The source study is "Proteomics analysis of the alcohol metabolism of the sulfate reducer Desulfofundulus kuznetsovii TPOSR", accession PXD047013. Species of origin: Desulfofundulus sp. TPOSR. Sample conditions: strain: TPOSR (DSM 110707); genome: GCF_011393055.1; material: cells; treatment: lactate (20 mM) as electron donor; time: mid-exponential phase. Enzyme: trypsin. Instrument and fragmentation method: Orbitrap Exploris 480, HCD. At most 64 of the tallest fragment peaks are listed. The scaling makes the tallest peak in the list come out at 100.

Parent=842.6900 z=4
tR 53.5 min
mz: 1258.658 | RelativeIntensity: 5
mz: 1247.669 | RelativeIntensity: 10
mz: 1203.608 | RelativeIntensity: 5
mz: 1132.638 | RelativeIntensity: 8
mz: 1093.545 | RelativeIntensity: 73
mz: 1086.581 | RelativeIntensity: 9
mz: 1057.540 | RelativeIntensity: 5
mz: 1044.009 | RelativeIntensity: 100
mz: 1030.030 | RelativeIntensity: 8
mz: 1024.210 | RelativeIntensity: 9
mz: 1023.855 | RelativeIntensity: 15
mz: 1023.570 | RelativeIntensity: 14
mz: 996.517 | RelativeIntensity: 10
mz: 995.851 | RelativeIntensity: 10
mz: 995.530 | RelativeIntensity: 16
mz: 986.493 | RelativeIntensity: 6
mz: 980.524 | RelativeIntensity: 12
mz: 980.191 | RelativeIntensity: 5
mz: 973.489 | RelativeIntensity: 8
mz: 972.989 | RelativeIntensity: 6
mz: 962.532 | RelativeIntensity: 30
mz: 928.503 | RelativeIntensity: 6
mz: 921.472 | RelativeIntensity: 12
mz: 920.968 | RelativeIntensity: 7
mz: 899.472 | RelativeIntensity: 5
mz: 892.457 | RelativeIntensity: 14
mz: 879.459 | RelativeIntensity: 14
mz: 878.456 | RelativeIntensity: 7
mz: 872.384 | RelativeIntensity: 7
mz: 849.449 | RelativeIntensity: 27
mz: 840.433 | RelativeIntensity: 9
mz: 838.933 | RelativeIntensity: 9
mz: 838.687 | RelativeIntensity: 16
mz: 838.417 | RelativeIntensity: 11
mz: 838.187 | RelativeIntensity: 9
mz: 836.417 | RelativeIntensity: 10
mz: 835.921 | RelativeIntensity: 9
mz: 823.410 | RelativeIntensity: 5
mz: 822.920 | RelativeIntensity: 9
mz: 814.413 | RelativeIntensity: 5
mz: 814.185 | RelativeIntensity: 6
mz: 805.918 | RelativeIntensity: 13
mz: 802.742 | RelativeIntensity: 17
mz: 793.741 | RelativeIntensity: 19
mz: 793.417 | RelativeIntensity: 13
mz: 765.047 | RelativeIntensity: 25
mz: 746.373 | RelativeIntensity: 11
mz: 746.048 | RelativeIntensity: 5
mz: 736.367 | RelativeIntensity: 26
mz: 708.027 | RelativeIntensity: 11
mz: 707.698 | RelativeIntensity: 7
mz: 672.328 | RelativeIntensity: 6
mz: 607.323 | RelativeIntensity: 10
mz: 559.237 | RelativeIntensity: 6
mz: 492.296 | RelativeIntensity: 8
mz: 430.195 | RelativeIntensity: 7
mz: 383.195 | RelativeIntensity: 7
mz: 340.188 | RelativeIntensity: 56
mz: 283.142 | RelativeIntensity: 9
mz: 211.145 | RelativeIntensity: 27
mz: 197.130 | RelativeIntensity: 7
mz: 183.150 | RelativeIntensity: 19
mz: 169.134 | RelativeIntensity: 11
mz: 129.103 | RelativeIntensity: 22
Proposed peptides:
1. DGKEELFLENVDRVIPHEDGILLEDIFGR 99%
Molecular formula: C150H235N39O49
Calculated mass: 3366.7096 Da
Error: +6.3 ppm
Intensity explained: 34%
Backbone bonds with an ion: 14 of 28
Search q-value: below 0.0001
Precursor neutral mass: 3366.731 Da
Residues the ladder does not order: D1-E4, F7-V14, P16-H17, I26-R29
Annotated peaks: 283.14 = b3-H2O | 430.20 = b4 | 492.30 = y4 | 559.24 = b5 | 607.32 = y5 | 672.33 = b6 | 707.70 = b18+++ | 708.03 = b18+++ M+1 | 736.37 = y6 | 746.05 = b19+++ | 765.05 = b20+++ | 802.74 = b21+++ | 805.92 = y14++ | 814.41 = b14-NH3++ | 822.92 = b14++ | 838.19 = prec-H2O++++ | 840.43 = b22+++ | 849.45 = y7 | 879.46 = b15++ | 899.47 = y23+++ | 962.53 = y8 | 980.19 = y25+++ | 980.52 = y25+++ M+1 | 996.52 = b17++ | 1132.64 = y10 | 1203.61 = b21++ | 1247.67 = y11